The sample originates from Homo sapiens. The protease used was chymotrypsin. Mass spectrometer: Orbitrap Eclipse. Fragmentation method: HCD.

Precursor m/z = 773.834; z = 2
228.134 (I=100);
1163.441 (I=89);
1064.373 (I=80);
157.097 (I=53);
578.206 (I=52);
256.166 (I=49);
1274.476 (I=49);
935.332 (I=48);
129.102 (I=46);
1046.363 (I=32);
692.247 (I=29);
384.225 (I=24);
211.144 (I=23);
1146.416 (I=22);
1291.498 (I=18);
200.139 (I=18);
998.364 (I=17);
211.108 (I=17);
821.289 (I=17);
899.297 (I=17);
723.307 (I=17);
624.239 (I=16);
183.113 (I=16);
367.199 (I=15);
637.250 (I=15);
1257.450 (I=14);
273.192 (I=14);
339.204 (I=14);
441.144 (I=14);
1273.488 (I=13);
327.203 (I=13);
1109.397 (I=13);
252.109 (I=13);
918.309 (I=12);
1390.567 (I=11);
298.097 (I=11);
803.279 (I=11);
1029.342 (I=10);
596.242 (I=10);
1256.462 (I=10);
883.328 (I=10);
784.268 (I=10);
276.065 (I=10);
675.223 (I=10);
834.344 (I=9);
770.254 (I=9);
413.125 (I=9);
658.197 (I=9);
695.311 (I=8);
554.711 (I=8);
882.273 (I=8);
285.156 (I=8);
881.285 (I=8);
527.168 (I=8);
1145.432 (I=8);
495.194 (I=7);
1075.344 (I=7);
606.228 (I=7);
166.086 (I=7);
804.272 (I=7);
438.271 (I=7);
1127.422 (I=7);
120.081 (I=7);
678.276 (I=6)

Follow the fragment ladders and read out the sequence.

The neutral mass calculated from the precursor m/z 773.834 and charge 2+ is 1545.653 Da.

Starting from water plus a proton (19.018), the y series reads from the C-terminus:
y1 166.086: +147.068 = F
y3 441.144: +275.058 = tentatively C(+57.02) + D, order unknown
y4 578.206: +137.062 = H
y5 692.247: +114.041 = N
y6 821.289: +129.042 = E
y7 935.332: +114.043 = N
y8 1064.373: +129.041 = E
y9 1163.441: +99.068 = V
y10 1291.498: +128.057 = Q
y11 1390.567: +99.069 = V
Step from the final y ion to the whole peptide (MH+): 156.09 = tentatively R, or G + V, order unknown

Here is the b series, read from the N-terminus and starting from a proton (1.007):
b 157.097: +156.090 = tentatively R, or G + V, order unknown
b 256.166: +99.069 = V
b 384.225: +128.059 = Q

Together the steps give {156.090}VQVENENH{275.058}F, with each open stretch written as its mass.

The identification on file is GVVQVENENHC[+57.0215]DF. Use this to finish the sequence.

The gap of 156.090 is GV, calculated 156.090.
The gap of 275.058 is C[+57.0215]D, calculated 275.058.
Calculated mass 1545.652 Da; observed 1545.653 Da.

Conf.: 99%
Peak labels: 120.081 -> Imm-F, 129.102 -> a(2), 157.097 -> b(2), 166.086 -> y(1), 200.139 -> int(VQ-CO), 228.134 -> int(VQ), 252.109 -> int(NH), 256.166 -> b(3), 276.065 -> int(C[+57.0215]D), 298.097 -> int(HC[+57.0215]), 327.203 -> int(VVQ), 367.199 -> b(4)-NH3, 384.225 -> b(4), 413.125 -> int(HC[+57.0215]D), 441.144 -> y(3), 495.194 -> int(NENH), 527.168 -> int(NHC[+57.0215]D), 578.206 -> y(4), 637.250 -> y(10)-H2O^2, 675.223 -> y(5)-NH3, 692.247 -> y(5), 803.279 -> y(6)-H2O, 821.289 -> y(6), 918.309 -> y(7)-NH3, 935.332 -> y(7), 1046.363 -> y(8)-H2O, 1064.373 -> y(8), 1145.432 -> y(9)-H2O, 1146.416 -> y(9)-NH3, 1163.441 -> y(9), 1273.488 -> y(10)-H2O, 1274.476 -> y(10)-NH3, 1291.498 -> y(10), 1390.567 -> y(11)